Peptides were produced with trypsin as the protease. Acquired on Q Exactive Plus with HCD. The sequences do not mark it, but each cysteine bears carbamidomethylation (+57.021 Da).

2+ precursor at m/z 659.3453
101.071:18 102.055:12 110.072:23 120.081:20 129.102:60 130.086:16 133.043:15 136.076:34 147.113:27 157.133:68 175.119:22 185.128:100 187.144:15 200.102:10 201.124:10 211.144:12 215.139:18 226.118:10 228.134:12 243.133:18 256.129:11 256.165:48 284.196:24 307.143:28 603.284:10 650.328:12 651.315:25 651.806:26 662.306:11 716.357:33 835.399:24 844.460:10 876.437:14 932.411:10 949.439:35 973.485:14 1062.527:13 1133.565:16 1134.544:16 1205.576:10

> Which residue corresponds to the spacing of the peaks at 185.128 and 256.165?
Taking the difference yields 71.037, in agreement with alanine (A), residue mass 71.037.

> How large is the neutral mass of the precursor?
In daltons, 1316.676, from (m/z − 1.00728) × 2.

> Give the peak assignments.
147.11 (y1 +K), 307.14 (y2 +C), 835.40 (y7), 949.44 (y8 +N), 1062.53 (y9 +L), 1133.57 (y10 +A), 185.13 (b2 +IA), 256.17 (b3 +A), 129.10 (y1-H2O), 130.09 (y1-NH3), 932.41 (y8-NH3), 157.13 (a2), 215.14 (int(EI-CO)), 228.13 (int(LN)), 243.13 (int(EI)), 101.07 (Q immonium), 102.06 (E immonium), 133.04 (C(cam) immonium)

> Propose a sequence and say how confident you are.
IAALNGQTEICK (99%)

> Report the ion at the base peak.
The peak at m/z 185.128 comes from b2, that is, the first 2 residues (IA), charge 1+.